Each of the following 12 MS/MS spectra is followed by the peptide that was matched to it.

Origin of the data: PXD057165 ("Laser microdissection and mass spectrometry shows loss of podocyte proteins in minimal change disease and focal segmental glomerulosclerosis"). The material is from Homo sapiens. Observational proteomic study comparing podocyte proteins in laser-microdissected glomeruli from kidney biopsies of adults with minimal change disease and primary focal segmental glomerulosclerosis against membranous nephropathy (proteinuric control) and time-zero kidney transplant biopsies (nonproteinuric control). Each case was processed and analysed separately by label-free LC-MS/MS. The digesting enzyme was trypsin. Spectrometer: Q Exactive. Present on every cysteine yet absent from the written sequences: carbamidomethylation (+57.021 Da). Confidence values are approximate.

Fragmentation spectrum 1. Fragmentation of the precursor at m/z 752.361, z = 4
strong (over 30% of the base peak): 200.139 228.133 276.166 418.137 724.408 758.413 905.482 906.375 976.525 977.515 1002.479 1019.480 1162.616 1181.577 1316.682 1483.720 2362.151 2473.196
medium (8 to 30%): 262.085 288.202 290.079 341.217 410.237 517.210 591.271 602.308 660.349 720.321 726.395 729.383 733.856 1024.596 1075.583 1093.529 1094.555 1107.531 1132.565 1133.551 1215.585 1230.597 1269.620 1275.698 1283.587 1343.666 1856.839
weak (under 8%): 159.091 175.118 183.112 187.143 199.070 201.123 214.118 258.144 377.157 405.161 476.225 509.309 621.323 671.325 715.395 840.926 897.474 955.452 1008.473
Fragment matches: 175.12 -> y1 +R | 276.17 -> y2 +T | 591.27 -> y5 +AED | 720.32 -> y6 +E | 1019.48 -> y8 +IW | 1132.57 -> y9 +L | 1269.62 -> y10 +H | 2362.15 -> y19 | 1181.58 -> y19(2+) | 290.08 -> b2 +CE | 418.14 -> b3 +Q | 517.21 -> b4 +V | 2473.20 -> y20-17 | 1856.84 -> b15-18 | 262.09 -> a2 | 159.09 -> imm(W)
Sequences that fit:
1. CEQVQPGYFRPFLDHLIWEAEDTR - 90%
Order not shown by the fragments: C1-E2, P6-D14, I17-W18, A20-D22

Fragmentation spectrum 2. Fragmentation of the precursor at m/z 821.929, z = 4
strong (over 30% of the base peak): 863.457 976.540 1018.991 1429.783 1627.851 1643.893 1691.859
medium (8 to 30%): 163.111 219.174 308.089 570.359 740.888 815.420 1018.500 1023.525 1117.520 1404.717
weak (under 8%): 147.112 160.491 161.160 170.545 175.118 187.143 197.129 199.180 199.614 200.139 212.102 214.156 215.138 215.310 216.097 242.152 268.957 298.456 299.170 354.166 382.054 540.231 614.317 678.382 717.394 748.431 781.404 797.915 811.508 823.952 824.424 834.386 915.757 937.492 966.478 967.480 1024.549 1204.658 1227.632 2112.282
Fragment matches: 175.12 -> y1 +R | 1227.63 -> y9 | 614.32 -> y9(2+) | 740.89 -> y12(2+) +PGV | 797.92 -> y13(2+) +N | 1691.86 -> y14 +P | 1018.50 -> y17(2+) +SQE | 781.40 -> b8 | 1023.53 -> b10 +IE | 967.48 -> b26(3+) | 966.48 -> y16-17(2+)
Sequences that fit:
1. GPTSEPLVIELISQEPNPGVHYEYHLPLR - 90%
Order not shown by the fragments: G1-V8, I9-E10, S13-E15, P18-V20, H21-L26, P27-L28

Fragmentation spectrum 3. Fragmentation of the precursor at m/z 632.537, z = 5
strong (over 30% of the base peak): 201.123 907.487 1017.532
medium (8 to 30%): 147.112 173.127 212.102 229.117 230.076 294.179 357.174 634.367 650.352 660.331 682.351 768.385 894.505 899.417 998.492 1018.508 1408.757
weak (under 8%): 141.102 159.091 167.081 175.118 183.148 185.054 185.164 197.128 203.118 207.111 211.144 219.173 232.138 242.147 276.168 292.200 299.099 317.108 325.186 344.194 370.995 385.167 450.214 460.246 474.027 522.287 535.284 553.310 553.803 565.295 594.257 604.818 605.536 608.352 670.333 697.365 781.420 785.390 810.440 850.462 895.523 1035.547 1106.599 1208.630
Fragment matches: 147.11 -> y1 +K | 276.17 -> y5(2+) | 608.35 -> y6 +G | 768.39 -> y7 +C | 899.42 -> y8 +M | 450.21 -> y8(2+) | 998.49 -> y9 +V | 1208.63 -> y11 +PL | 604.82 -> y11(2+) | 1408.76 -> y13 +LS | 230.08 -> b2 +DN | 317.11 -> b3 +S | 850.46 -> b8 | 299.10 -> b3-18
Sequences that fit:
1. DNSILPPLDKEKGETLLSPLVMCGPHGLK - 90%
Order not shown by the fragments: D1-N2, I4-L8, D9-L16, L17-S18, P19-L20, P25-L28

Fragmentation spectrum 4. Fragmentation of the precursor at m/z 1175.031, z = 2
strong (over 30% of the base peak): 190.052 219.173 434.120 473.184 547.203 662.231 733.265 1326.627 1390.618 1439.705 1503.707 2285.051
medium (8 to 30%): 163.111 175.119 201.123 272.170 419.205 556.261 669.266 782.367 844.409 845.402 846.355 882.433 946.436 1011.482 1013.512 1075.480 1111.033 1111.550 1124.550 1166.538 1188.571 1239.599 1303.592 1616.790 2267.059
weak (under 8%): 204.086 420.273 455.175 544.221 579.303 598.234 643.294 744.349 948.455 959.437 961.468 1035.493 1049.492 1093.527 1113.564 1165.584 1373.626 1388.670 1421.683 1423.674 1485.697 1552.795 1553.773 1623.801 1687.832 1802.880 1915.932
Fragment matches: 175.12 -> y1 +R | 272.17 -> y2 +P | 419.21 -> y3 +M(+15.99) | 556.26 -> y4 +H | 643.29 -> y5 +S | 744.35 -> y6 +T | 845.40 -> y7 +T | 946.44 -> y8 +T | 1075.48 -> y9 +E | 1188.57 -> y10 +L | 1303.59 -> y11 +D | 1390.62 -> y12 +S | 1503.71 -> y13 +L | 1616.79 -> y14 +L | 1687.83 -> y15 +A | 844.41 -> y15(2+) | 1915.93 -> y17 +LD | 190.05 -> b1 +(+42.01)-M(+15.99) | 434.12 -> b3 +ED | 547.20 -> b4 +L | 662.23 -> b5 +D | 733.27 -> b6 +A | 846.36 -> b7 +L | 959.44 -> b8 +L | 1011.48 -> y9-64 | 1239.60 -> y11-64 | 1326.63 -> y12-64 | 1439.71 -> y13-64 | 1485.70 -> y13-18 | 1552.80 -> y14-64 | 598.23 -> b5-64 | 669.27 -> b6-64 | 201.12 -> internal LS | 473.18 -> internal EDLD
Sequences that fit:
1. (+42.01)-M(+15.99)EDLDALLSDLETTTSHM(+15.99)PR - 99%
Order not shown by the fragments: E2-D3

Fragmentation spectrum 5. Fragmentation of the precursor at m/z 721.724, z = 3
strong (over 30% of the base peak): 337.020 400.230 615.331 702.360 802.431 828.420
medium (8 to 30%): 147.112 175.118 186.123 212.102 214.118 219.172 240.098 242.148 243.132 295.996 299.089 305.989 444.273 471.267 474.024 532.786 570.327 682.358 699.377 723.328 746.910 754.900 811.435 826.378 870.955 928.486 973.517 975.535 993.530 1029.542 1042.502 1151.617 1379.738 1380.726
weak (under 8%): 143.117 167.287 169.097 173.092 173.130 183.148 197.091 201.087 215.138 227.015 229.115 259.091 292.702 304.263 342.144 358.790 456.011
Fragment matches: 175.12 -> y1 +R | 400.23 -> y4 +PGA | 471.27 -> y5 +A | 570.33 -> y6 +V | 699.38 -> y7 +E | 828.42 -> y8 +E | 214.12 -> b2 +NV | 682.36 -> b6 | 197.09 -> b2-17 | 186.12 -> a2
Sequences that fit:
1. NVHLFATPLAASLEEVAPGAR - 90%
Order not shown by the fragments: N1-V2, H3-A6, T7-L13, P18-A20

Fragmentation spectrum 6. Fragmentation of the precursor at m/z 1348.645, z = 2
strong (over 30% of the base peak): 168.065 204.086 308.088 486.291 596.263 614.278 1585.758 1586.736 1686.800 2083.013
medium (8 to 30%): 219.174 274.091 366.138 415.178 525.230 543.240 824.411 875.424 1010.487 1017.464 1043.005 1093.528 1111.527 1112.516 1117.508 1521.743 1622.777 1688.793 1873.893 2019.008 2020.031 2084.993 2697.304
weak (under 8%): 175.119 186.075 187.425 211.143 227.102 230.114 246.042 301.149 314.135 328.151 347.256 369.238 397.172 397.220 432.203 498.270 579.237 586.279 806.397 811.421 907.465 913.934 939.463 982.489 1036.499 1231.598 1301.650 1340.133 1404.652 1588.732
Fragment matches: 486.29 -> y4 | 875.42 -> y8 | 1117.51 -> y10 +NQ | 1585.76 -> y14 | 1686.80 -> y15 +T | 2083.01 -> y18 +PLW | 314.14 -> b3 +SPE | 415.18 -> b4 +T | 543.24 -> b5 +Q | 614.28 -> b6 +A | 824.41 -> b8 +PL | 1010.49 -> b9 +W | 1111.53 -> b10 +T | 1521.74 -> y14-64 | 2019.01 -> y18-64 | 397.17 -> b4-18 | 525.23 -> b5-18 | 596.26 -> b6-18 | 806.40 -> b8-18 | 1093.53 -> b10-18 | 586.28 -> a6 | 1340.13 -> prec-17(2+) | 211.14 -> internal PL | 227.10 -> internal PE | 230.11 -> internal TQ | 301.15 -> internal TQA | 328.15 -> internal PET | 397.22 -> internal PLW | 498.27 -> internal PLWT
Sequences that fit:
1. SPETQAPLWTPEEINQGAM(+15.99)NPLEK - 90%
Order not shown by the fragments: S1-E3, P7-L8, P11-I14, N15-Q16, G17-N20, P21-K24

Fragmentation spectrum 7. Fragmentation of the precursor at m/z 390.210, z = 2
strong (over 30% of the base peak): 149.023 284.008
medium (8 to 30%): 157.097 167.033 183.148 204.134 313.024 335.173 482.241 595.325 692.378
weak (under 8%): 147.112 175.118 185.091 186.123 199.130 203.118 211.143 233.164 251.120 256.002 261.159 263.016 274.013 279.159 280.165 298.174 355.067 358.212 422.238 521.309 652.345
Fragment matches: 147.11 -> y1 +K | 204.13 -> y2 +G | 335.17 -> y3 +M | 482.24 -> y4 +F | 595.33 -> y5 +L | 692.38 -> y6 +P | 185.09 -> b2 +SP | 298.17 -> b3 +L | 186.12 -> y2-18 | 280.17 -> b3-18 | 157.10 -> a2 | 358.21 -> internal PLF
Sequences that fit:
1. SPLFMGK - 99%
Order not shown by the fragments: none

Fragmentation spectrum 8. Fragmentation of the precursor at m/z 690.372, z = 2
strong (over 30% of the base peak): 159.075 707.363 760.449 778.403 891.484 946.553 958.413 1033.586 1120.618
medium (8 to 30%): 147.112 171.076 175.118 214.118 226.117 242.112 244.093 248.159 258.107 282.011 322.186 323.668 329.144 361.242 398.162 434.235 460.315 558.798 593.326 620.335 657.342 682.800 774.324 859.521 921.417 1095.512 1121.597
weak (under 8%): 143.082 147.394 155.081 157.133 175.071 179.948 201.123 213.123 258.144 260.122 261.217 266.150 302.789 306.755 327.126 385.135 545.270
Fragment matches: 147.11 -> y1 +K | 248.16 -> y2 +T | 361.24 -> y3 +I | 460.32 -> y4 +V | 760.45 -> y7 +SNV | 859.52 -> y8 +V | 946.55 -> y9 +S | 1033.59 -> y10 +S | 1120.62 -> y11 +S | 159.08 -> b2 +SA | 260.12 -> b3 +T | 242.11 -> b3-18 | 329.14 -> b4-18 | 175.07 -> internal SS | 214.12 -> internal NV
Sequences that fit:
1. SATSSSVSNVVITK - 99%
Order not shown by the fragments: S1-A2, S8-V10

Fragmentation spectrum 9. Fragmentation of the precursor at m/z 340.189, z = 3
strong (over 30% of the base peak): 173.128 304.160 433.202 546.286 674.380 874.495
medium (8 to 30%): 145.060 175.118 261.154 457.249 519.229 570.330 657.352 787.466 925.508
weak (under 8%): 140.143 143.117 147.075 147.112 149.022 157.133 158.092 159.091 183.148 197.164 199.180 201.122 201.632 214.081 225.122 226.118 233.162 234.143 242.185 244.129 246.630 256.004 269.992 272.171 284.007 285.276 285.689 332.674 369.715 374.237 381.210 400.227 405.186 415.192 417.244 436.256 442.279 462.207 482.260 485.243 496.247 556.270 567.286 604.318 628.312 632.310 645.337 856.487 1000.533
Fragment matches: 175.12 -> y1 +R | 304.16 -> y2 +E | 433.20 -> y3 +E | 546.29 -> y4 +I | 674.38 -> y5 +K | 787.47 -> y6 +L | 874.50 -> y7 +S | 145.06 -> b2 +GS | 158.09 -> y1-17 | 415.19 -> y3-18 | 657.35 -> y5-17 | 856.49 -> y7-18 | 214.08 -> b3-18 | 173.13 -> internal SL-28 | 201.12 -> internal SL | 242.19 -> internal LK
Sequences that fit:
1. GSSLKIEER - 99%
Order not shown by the fragments: G1-S2

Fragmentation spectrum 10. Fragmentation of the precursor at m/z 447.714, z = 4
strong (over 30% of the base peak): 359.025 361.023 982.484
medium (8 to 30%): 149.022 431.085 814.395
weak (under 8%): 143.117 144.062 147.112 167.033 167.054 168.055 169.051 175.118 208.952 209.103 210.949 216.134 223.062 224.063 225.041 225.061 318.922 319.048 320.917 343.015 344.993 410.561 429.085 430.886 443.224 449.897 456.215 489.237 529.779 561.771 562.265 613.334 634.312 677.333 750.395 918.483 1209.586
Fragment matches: 175.12 -> y1 +R | 677.33 -> y5 | 814.40 -> y6 +H | 443.22 -> y7(2+) +A | 982.48 -> y8 +P | 216.13 -> b2 +SK | 750.40 -> y6-64 | 918.48 -> y8-64 | 561.77 -> y10-18(2+) | 562.27 -> y10-17(2+)
Sequences that fit:
1. SKEESSGTPAHQM(+15.99)NLR - 90%
Order not shown by the fragments: S1-K2, E3-T8, Q12-L15

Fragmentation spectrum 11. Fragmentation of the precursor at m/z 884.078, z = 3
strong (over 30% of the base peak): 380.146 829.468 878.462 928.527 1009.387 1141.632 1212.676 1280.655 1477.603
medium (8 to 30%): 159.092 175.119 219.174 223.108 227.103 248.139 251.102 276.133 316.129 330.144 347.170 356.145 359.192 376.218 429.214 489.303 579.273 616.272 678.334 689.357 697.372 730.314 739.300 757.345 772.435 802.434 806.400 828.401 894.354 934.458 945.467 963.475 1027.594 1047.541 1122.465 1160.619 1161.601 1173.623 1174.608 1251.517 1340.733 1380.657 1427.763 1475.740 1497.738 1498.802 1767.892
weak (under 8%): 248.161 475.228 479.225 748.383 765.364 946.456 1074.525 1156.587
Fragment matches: 894.35 -> y8 | 1009.39 -> y9 +D | 1122.47 -> y10 +I | 1251.52 -> y11 +E | 1477.60 -> y13 +PE | 739.30 -> y13(2+) | 748.38 -> b6 | 963.48 -> b8 +NT | 1173.62 -> b10 +PL | 730.31 -> y13-18(2+) | 945.47 -> b8-18 | 946.46 -> b8-17 | 1156.59 -> b10-17
Sequences that fit:
1. KLDDYLNTPLPEEIDANTCGEDK - 90%
Order not shown by the fragments: K1-L6, N7-T8, P9-L10, P11-E12, A16-K23

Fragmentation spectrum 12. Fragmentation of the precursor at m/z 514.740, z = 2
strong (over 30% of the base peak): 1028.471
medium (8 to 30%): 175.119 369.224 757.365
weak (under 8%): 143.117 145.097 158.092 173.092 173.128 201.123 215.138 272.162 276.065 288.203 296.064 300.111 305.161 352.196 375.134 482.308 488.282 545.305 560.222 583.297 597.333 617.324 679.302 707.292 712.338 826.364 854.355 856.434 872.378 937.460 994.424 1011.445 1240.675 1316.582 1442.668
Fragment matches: 175.12 -> y1 +R | 583.30 -> y4 +NFF | 712.34 -> y5 +E | 560.22 -> b4 | 707.29 -> b5 +F | 854.36 -> b6 +F | 158.09 -> y1-17 | 305.16 -> y2-17 | 300.11 -> b2-17 | 826.36 -> a6 | 1028.47 -> prec
Sequences that fit:
1. CRENFFR - 99%
Order not shown by the fragments: C1-R2